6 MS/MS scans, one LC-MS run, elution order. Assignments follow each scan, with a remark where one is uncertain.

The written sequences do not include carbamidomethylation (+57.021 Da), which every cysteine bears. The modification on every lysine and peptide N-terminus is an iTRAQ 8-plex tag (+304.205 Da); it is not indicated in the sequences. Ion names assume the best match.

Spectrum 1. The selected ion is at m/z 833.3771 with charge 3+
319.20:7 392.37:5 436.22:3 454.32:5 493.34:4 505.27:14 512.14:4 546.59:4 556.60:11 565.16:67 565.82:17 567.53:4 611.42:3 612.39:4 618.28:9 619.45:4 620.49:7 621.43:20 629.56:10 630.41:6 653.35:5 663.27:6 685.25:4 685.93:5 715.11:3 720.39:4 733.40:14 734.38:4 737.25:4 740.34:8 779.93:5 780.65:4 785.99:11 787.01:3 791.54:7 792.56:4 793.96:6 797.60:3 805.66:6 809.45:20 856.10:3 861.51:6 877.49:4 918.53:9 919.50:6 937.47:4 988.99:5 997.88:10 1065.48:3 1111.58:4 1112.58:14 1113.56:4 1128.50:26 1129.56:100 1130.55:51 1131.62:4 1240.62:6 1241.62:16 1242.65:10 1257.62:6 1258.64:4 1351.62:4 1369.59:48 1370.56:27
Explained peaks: 319.20 y3+ | 505.27 y5+ | 618.28 y6+ | 733.40 y7+ | 861.51 y8+ | 918.53 y9+ | 1129.56 y11+ | 565.16 y11++ | 1257.62 y12+ | 629.56 y12++ | 685.93 y13++ | 392.37 b1+ | 493.34 b2+ | 653.35 b3+ | 740.34 b4+ | 1128.50 b7+ | 1241.62 b8+ | 621.43 b8++ | 1369.59 b9+ | 997.88 b15++ | 1111.58 y11-H2O+ | 1112.58 y11-NH3+ | 1240.62 y12-NH3+ | 1351.62 b9-H2O+ | 619.45 y6+ isotope | 734.38 y7+ isotope | 919.50 y9+ isotope | 1113.56 y11-NH3+ isotope | 1130.55 y11+ isotope | 1242.65 b8+ isotope | 1258.64 y12+ isotope | 1370.56 b9+ isotope
Candidate: STCSCP[Oxidation]DLQPNGQDLGESGR 75%

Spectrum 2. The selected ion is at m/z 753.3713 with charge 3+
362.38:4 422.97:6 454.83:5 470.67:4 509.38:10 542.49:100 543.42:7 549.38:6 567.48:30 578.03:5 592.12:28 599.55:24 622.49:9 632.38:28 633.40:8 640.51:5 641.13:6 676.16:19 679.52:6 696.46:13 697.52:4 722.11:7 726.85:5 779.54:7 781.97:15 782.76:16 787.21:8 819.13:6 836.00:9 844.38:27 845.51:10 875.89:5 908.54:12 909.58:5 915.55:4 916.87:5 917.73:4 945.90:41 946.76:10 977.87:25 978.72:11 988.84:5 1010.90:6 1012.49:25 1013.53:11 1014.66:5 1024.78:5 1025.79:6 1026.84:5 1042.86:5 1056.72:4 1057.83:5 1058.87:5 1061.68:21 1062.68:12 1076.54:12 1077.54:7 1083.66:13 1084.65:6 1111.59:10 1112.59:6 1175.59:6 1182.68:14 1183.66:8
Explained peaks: 549.38 y5+ | 696.46 y6+ | 908.54 y8+ | 454.83 y8++ | 1076.54 y10+ | 1175.59 y11+ | 819.13 y16++ | 362.38 b1+ | 509.38 b2+ | 622.49 b3+ | 679.52 b4+ | 1083.66 b8+ | 542.49 b8++ | 1182.68 b9+ | 592.12 b9++ | 640.51 b10++ | 676.16 b11++ | 697.52 y6+ isotope | 909.58 y8+ isotope | 1077.54 y10+ isotope | 1084.65 b8+ isotope | 1183.66 b9+ isotope
Candidate: GFIGPGIDVPAPDM[Oxidation]STGER and a sodium ion in place of a proton (+21.982 Da), position not fixed by the fragments 40%

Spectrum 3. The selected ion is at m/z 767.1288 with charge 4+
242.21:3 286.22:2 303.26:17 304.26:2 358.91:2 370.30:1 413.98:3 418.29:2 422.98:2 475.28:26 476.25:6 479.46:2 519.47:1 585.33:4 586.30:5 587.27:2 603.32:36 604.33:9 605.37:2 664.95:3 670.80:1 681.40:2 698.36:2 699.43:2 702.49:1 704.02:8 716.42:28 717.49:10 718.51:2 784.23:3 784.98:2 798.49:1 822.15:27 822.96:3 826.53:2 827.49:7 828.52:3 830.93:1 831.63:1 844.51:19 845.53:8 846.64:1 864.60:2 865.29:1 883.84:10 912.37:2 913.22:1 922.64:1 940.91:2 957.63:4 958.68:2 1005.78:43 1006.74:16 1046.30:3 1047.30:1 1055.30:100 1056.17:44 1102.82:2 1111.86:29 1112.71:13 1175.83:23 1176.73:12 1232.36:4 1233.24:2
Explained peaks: 303.26 y2+ | 418.29 y3+ | 475.28 y4+ | 603.32 y5+ | 716.42 y6+ | 844.51 y7+ | 422.98 y7++ | 957.63 y8+ | 1005.78 b15++ | 1055.30 b16++ | 1111.86 b17++ | 1175.83 b18++ | 1232.36 b19++ | 585.33 y5-H2O+ | 586.30 y5-NH3+ | 822.15 b12-H2O++ | 476.25 y4+ isotope | 587.27 y5-NH3+ isotope | 604.33 y5+ isotope | 717.49 y6+ isotope | 845.53 y7+ isotope | 958.68 y8+ isotope
Candidate: FACN[Deamidated]GTVIEHPEYGEVIQLQGDQR 85%
Backbone bonds with an ion: 8 of 23

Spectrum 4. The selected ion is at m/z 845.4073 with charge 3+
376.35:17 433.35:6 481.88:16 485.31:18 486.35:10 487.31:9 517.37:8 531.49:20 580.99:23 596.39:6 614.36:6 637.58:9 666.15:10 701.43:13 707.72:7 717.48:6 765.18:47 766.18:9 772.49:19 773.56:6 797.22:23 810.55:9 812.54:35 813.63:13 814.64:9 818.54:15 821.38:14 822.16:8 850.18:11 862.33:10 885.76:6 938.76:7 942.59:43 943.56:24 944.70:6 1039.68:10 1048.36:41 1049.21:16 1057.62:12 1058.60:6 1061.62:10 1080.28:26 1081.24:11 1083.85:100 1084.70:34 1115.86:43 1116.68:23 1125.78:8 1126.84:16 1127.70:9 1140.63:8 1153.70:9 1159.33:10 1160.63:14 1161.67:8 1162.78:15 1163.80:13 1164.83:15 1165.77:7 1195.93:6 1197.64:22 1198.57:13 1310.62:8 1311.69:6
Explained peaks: no ion series assigned
Candidate: no reliable match

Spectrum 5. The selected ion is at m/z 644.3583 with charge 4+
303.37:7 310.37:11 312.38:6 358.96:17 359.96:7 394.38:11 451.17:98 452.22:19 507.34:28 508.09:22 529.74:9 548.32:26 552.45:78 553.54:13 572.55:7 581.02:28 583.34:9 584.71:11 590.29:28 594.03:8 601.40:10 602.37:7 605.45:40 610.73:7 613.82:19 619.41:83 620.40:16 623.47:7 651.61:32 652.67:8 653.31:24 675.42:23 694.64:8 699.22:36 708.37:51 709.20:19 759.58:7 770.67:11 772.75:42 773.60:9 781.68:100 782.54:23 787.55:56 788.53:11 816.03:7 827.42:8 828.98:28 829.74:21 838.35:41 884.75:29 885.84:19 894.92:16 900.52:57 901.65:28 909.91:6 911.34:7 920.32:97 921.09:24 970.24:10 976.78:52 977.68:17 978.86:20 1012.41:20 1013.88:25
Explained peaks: 451.17 y1+ | 552.45 y2+ | 623.47 y3+ | 312.38 y3++ | 594.03 y8++ | 651.61 y9++ | 708.37 y10++ | 781.68 y11++ | 838.35 y12++ | 894.92 y13++ | 978.86 y15++ | 548.32 b2+ | 619.41 b3+ | 787.55 b5+ | 900.52 b6+ | 816.03 b12++ | 884.75 b13++ | 920.32 b14++ | 976.78 b15++ | 1012.41 b16++ | 601.40 b3-H2O+ | 452.22 y1+ isotope | 553.54 y2+ isotope | 620.40 b3+ isotope | 788.53 b5+ isotope | 901.65 b6+ isotope
Candidate: ENAPAIIFIDEIDAIATK + a sodium ion in place of a proton (+21.982 Da) (site open) 90%
Protein: 26S proteasome regulatory subunit 6B (Psmc4, Q63570)

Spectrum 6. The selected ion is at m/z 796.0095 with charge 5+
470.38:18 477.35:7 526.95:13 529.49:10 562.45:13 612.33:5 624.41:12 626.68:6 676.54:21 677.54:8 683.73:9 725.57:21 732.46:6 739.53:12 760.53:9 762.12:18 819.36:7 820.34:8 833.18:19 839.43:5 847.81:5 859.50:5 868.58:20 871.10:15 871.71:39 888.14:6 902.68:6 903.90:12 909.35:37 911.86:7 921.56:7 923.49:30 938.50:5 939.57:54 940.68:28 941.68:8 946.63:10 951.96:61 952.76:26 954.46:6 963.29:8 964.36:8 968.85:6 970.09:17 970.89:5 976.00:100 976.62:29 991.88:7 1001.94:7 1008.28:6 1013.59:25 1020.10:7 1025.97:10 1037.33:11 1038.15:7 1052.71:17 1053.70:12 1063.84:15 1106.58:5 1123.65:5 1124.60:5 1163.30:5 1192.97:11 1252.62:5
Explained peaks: 529.49 y4+ | 676.54 y5+ | 902.68 y7+ | 1020.10 y14++ | 833.18 y18+++ | 951.96 y21+++ | 1013.59 y23+++ | 1037.33 y24+++ | 477.35 b2+ | 624.41 b3+ | 739.53 b4+ | 868.58 b5+ | 939.57 b6+ | 1052.71 b7+ | 1123.65 b8+ | 1252.62 b9+ | 921.56 b6-H2O+ | 677.54 y5+ isotope | 940.68 b6+ isotope | 1053.70 b7+ isotope
Candidate: TAFDEAIAELDTLNEESYKDSTLIM[Oxidation]QLLR + a sodium ion in place of a proton (+21.982 Da) (site open) 90%
Protein: 14-3-3 protein beta/alpha (Ywhab, P35213)

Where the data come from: Source organism: Rattus rattus. Conditions of this sample: material: INS-1E insulinoma cells; strain: INS-1E. For digestion, trypsin was used. The mass spectrometer used was LTQ Orbitrap Velos, with CID as the fragmentation method. Low-resolution MS/MS; allow 0.5 m/z on fragment masses.